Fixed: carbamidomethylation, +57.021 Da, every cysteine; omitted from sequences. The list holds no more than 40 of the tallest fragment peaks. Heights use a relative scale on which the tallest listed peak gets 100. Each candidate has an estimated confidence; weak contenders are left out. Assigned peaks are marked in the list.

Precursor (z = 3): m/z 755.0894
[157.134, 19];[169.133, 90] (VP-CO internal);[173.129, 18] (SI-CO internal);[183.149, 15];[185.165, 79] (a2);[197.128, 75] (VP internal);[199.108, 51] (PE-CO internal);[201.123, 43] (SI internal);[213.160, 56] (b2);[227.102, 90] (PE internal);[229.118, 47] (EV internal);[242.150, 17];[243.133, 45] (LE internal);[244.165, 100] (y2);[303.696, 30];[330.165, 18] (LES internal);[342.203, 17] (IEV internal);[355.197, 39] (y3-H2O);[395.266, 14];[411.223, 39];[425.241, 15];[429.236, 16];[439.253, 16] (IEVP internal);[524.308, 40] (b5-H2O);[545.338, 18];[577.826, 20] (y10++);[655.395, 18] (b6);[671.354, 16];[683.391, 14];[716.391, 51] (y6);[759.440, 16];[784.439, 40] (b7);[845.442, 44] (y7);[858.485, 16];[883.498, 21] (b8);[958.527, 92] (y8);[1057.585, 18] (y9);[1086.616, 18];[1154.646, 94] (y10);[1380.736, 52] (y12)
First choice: VILESIEVPEPVIQ[Deamidated]LMVEPK [very high]
Mods: deamidation on Q14
Mass error: +1.4 ppm
Matched intensity: 83%
Protein match: Elongation factor G (fusA, Q8DVV4)
Species: Streptococcus mutans

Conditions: The sample is from Streptococcus mutans serotype C. Sample details: material: cytoplasmic membrane; medium: Terleckyj defined medium; genotype: srtA deletion. The proteins were cleaved with trypsin. Analysis was carried out on Q Exactive HF.